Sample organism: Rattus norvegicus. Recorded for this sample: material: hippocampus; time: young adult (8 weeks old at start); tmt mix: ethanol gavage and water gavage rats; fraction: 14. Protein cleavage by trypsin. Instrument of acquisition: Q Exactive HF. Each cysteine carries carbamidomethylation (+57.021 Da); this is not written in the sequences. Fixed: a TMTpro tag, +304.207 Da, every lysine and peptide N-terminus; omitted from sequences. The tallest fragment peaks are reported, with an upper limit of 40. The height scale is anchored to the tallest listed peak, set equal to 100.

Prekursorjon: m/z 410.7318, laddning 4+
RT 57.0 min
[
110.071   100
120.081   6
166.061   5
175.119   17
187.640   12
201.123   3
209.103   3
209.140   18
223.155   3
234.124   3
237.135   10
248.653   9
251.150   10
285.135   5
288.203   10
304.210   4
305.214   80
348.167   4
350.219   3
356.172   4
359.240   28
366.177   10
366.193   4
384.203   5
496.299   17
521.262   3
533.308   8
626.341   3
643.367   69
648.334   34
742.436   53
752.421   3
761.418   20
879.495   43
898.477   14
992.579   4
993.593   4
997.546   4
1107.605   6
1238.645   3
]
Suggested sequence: PMDLHVFHALR 99%
PTMs: only the fixed ones | Molecular formula: C69[13C]7H119N19[15N]2O17S | Calculated monoisotopic mass: 1638.8989 Da | Intensity explained: 93% | Cleavages seen: 10 of 10
Fragment assignments:
imm. H: 110.071
imm. F: 120.081
y1+: 175.119
int HA: 209.103
int HV-CO: 209.140
int LH-CO: 223.155
int HV: 237.135
y4++: 248.653
int LH: 251.150
int FH: 285.135
y2+: 288.203
tag ion: 305.214
int LHV: 350.219
int FHA: 356.172
y3+: 359.240
int DLH: 366.177
int HVF: 384.203
y4+: 496.299
int HVFH: 521.262
b2+: 533.308
y5-NH3+: 626.341
y5+: 643.367
b3+: 648.334
y6+: 742.436
b4+: 761.418
y7+: 879.495
b5+: 898.477
y8+: 992.579
b6+: 997.546
y9+: 1107.605
y10+: 1238.645